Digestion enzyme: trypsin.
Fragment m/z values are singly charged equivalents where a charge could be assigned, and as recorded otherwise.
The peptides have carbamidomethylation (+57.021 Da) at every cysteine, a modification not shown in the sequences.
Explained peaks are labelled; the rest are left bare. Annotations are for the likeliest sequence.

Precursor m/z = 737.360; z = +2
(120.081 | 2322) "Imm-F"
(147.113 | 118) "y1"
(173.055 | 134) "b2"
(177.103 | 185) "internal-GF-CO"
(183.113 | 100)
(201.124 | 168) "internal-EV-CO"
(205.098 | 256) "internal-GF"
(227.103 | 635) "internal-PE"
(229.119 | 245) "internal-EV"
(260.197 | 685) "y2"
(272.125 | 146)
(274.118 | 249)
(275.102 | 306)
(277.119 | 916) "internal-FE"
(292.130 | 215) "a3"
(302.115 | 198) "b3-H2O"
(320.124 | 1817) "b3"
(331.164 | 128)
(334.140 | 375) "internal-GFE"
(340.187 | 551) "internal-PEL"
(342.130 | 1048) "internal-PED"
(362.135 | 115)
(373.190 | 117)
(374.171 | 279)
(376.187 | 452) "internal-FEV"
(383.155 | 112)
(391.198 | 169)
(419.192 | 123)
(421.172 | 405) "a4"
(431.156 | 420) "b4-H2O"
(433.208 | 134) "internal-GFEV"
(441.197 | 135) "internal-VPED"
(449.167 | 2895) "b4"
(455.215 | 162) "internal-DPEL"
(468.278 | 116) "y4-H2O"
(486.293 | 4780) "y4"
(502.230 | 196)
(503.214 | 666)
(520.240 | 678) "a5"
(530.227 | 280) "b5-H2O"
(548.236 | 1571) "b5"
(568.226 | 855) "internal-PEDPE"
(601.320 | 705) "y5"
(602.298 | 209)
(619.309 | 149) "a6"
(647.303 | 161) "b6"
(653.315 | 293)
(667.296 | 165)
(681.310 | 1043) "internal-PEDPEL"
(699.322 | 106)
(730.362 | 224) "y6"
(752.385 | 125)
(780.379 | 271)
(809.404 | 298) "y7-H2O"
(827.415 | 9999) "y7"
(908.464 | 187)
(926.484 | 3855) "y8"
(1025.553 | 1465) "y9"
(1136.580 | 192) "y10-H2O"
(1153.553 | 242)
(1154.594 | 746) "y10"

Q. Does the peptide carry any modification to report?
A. No.

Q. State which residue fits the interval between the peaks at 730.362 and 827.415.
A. The spacing comes out at 97.053. That corresponds to proline (P), residue mass 97.053.

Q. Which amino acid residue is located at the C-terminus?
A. That is lysine (K).

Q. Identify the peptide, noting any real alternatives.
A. DGFEVVPEDPELK
Confidence in the match: high

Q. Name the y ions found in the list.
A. y1, y2, y4, y5, y6, y7, y8, y9 and y10.

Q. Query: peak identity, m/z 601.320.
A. m/z 601.320 is labelled y5, which refers to the last 5 residues (DPELK), charge 1+.

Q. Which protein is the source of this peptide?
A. Putative rRNA methyltransferase (LOC113506023, A0A7E5WV27, Trichoplusia ni), residues 628 to 640.